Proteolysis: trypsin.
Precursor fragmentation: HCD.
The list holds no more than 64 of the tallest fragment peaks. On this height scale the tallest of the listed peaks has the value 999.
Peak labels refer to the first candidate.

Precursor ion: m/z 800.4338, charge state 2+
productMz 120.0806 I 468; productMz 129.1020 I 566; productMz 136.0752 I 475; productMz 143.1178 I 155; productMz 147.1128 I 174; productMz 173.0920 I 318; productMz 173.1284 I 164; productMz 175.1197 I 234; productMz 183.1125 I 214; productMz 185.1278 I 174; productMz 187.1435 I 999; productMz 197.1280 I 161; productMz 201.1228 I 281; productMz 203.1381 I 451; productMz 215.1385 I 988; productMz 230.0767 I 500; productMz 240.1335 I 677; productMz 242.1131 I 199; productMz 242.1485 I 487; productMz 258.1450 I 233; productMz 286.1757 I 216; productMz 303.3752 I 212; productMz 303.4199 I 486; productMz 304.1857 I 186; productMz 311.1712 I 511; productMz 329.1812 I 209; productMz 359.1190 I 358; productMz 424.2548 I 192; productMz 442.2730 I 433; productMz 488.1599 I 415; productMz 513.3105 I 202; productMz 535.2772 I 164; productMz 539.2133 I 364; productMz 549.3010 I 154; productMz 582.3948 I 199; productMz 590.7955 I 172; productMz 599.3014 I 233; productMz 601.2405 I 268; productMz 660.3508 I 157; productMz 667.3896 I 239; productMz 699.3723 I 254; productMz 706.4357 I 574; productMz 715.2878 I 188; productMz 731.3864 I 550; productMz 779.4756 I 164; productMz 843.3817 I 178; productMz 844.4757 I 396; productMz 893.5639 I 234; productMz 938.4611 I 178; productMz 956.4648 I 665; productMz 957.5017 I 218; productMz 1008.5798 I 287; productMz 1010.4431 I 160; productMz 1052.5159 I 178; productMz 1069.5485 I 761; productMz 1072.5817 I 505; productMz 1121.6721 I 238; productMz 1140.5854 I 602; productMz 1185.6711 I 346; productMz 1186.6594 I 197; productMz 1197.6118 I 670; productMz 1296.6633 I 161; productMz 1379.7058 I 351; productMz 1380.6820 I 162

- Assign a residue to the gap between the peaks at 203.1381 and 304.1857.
  The residue matching the gap of 101.0476 is threonine (T), residue mass 101.0477.

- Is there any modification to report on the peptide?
  Nope.

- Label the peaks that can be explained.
  203.1381 [y2 +IA]; 304.1857 [y3 +T]; 230.0767 [b2 +ND]; 359.1190 [b3 +E]; 488.1599 [b4 +E]; 601.2405 [b5 +L]; 715.2878 [b6 +N]; 843.3817 [b7 +K]; 956.4648 [b8 +L]; 1069.5485 [b9 +L]; 535.2772 [b9++]; 1140.5854 [b10 +A]; 1197.6118 [b11 +G]; 599.3014 [b11++]; 1296.6633 [b12 +V]; 185.1278 [y2-H2O]; 286.1757 [y3-H2O]; 938.4611 [b8-H2O]; 1052.5159 [b9-NH3]; 590.7955 [b11-NH3++]; 1379.7058 [b13-H2O]; 240.1335 [int(GVT-H2O)]; 242.1485 [int(LAG)]; 258.1450 [int(GVT)]; 329.1812 [int(AGVT)]

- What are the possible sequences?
  NDEELNKLLAGVTIA - firm, 99%